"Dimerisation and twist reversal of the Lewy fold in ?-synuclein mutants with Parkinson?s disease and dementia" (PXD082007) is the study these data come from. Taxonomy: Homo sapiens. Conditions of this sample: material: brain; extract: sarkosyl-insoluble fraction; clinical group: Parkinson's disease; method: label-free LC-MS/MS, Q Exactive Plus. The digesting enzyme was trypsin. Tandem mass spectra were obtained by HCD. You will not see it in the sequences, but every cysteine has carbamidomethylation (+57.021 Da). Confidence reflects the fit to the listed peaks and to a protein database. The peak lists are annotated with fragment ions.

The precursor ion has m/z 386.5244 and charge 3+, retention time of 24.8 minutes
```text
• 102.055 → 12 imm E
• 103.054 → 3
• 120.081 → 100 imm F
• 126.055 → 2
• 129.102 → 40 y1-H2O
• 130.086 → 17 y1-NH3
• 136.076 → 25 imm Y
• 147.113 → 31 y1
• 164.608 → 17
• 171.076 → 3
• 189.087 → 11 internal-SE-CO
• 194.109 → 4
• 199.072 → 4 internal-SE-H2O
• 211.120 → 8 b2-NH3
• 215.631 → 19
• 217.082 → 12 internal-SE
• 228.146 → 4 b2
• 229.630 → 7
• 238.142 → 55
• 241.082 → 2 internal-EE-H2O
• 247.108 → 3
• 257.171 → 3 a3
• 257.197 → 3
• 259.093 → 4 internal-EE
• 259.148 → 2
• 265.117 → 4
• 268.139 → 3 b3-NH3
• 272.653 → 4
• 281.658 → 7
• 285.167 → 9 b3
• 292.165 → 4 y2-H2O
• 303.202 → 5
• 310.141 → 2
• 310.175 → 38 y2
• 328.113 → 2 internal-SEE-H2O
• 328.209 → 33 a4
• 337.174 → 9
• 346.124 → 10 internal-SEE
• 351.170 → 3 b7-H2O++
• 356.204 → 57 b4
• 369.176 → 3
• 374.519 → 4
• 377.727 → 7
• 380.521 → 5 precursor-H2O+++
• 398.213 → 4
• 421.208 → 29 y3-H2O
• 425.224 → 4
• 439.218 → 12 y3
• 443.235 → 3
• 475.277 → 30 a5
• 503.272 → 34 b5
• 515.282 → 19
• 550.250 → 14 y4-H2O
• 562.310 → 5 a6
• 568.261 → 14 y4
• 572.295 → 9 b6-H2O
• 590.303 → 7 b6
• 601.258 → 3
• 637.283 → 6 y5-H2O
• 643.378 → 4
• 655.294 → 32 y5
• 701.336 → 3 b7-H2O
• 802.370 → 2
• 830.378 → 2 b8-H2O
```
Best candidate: ARGAFSEEYK (high)
Calculated monoisotopic mass: 1156.5513 Da
Error: +0.1 ppm
Share of listed intensity explained: 76%
Cleavages seen: 8 of 9
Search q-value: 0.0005
Protein: 2',3'-cyclic-nucleotide 3'-phosphodiesterase (CNP, P09543)
Protein's organism: Homo sapiens
Measured neutral mass: 1156.551 Da
Termini: one end was not made by the enzyme